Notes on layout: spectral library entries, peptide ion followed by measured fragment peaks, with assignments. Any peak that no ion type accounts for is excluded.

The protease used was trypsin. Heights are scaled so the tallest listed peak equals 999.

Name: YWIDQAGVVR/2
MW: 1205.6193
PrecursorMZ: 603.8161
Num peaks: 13
136.076 873 immonium Y
159.091 293 immonium W
175.119 263 y1
274.185 44 y2
322.155 712 a2
350.150 440 b2
430.279 118 y4
501.315 124 y5
612.350 83 y6-NH3
629.372 535 y6
744.400 687 y7
857.483 999 y8
1043.569 113 y9
Confidence: 0.99

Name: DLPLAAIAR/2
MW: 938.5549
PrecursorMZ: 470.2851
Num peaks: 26
143.081 16 int(AA)
157.133 21 int(LA-CO)
158.092 29 y1-NH3
175.119 195 y1
183.149 648 int(LP-CO)
185.128 25 int(LA)
201.123 775 a2
211.144 257 int(LP)
229.119 45 b2
246.156 41 y2
256.165 42 int(LAA)
282.181 109 int(PLA)
326.171 36 b3
327.204 25 int(AAIA)
342.214 32 y3-NH3
353.218 77 int(PLAA)
356.229 175 y7++
359.239 69 y3
430.277 218 y4
466.304 22 int(PLAAI)
484.289 22 y5-NH3
501.314 999 y5
597.370 16 y6-NH3
614.398 500 y6
694.428 29 y7-NH3
711.450 538 y7
Confidence: 0.99